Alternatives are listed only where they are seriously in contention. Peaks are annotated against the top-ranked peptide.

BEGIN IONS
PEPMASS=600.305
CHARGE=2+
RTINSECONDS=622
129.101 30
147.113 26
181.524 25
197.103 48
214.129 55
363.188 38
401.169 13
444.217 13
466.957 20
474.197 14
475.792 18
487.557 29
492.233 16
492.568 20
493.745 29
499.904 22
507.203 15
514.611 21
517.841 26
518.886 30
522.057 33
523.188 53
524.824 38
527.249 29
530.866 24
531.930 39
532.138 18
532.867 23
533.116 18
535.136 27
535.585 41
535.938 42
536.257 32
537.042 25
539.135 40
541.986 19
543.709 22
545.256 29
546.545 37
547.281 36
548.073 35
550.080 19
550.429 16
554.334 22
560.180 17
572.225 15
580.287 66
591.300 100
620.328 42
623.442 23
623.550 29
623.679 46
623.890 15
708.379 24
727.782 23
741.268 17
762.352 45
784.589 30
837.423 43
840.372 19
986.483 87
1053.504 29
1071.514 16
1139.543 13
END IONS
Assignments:
mz,ion
591.300,p-H2O++
986.483,y9
580.287,b6
214.129,b2
197.103,b2-NH3
837.423,b8
620.328,y5
363.188,y3
129.101,y1-H2O
1053.504,b10
493.745,y9++
527.249,b10++
147.113,y1
708.379,b7
492.233,y4
Peptide candidates:
1. GRPPGDKESEK (confidence 99%)
PTMs: none; Theoretical neutral mass: 1198.5942 Da; Intensity explained: 34%; Measured neutral mass: 1198.595 Da

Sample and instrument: The specimen is from Lathyrus oleraceus. Protease: trypsin. Instrument: Orbitrap Eclipse.